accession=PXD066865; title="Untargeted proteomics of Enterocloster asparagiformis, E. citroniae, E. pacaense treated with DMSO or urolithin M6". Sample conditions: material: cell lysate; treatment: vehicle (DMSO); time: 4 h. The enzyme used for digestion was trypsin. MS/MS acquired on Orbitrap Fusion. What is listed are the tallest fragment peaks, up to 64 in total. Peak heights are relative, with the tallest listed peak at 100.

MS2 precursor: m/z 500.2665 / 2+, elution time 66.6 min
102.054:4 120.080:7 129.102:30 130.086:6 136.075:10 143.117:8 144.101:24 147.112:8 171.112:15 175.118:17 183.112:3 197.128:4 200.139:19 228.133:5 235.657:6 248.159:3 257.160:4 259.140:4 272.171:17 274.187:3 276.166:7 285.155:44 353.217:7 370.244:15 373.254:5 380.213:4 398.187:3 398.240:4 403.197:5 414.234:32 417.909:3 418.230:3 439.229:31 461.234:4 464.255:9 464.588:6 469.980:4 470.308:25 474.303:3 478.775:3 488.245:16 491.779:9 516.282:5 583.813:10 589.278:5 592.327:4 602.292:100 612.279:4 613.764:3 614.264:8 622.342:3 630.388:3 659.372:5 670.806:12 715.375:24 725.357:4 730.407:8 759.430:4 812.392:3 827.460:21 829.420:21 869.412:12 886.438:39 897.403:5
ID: LGNIYYTR, very strong
Modifications: none
Chemical formula: C46H70N12O13
Theoretical neutral mass: 998.5185 Da
Error: -0.1 ppm
Explained intensity: 52%
Ions assigned:
y1 175.118
y2 276.166
y3 439.229
y4 602.292
y5 715.375
y6 829.420
y7 886.438
b2 171.112
b3 285.155
b4 398.240
y2-NH3 259.140
y6-NH3 812.392
y7-NH3 869.412
a2 143.117
a3 257.160
a4 370.244
int(NI-CO) 200.139
int(NI) 228.133
Imm-Y 136.075